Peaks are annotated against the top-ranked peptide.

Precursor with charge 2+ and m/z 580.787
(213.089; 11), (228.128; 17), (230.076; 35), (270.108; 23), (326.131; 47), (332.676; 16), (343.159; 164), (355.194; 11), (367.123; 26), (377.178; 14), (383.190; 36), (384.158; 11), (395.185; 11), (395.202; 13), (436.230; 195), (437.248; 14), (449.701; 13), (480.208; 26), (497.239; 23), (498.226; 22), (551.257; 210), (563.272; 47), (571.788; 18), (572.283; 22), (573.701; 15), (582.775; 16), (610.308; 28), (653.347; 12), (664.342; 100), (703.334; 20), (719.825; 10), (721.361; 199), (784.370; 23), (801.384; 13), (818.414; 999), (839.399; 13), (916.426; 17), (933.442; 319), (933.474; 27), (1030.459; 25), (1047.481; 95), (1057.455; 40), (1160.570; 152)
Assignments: 436.23 -> y4, 551.26 -> y5, 664.34 -> y6, 332.68 -> y6^2, 721.36 -> y7, 818.41 -> y8, 933.44 -> y9, 1047.48 -> y10, 343.16 -> b3, 497.24 -> b5, 610.31 -> b6, 839.40 -> b9, 801.38 -> y8-NH3, 916.43 -> y9-NH3, 1030.46 -> y10-NH3, 326.13 -> b3-NH3, 480.21 -> b5-NH3, 571.79 -> parent-H2O^2, 572.28 -> parent-NH3^2, 1160.57 -> parent, 213.09 -> internal DP, 230.08 -> internal ND, 270.11 -> internal DPG, 383.19 -> internal DPGL
Candidate: INDPGLDGGFR
Confidence: 0.99
PTMs: none
Backbone bonds with an ion: 8 of 10
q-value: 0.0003
Protein: Phospho-2-dehydro-3-deoxyheptonate aldolase (CCNA_01463, A0A0H3C6M7)
Protein positions: 119-129
Precursor neutral mass: 1159.559 Da
Cleavage: one end was not made by the enzyme

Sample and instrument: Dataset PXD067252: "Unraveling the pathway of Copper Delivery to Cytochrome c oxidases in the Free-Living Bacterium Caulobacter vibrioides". The sample analysed here came from Caulobacter vibrioides NA1000. The sample: strain: NA1000; material: whole cells. Proteins were cut into peptides with trypsin. Analysis was carried out on timsTOF Pro.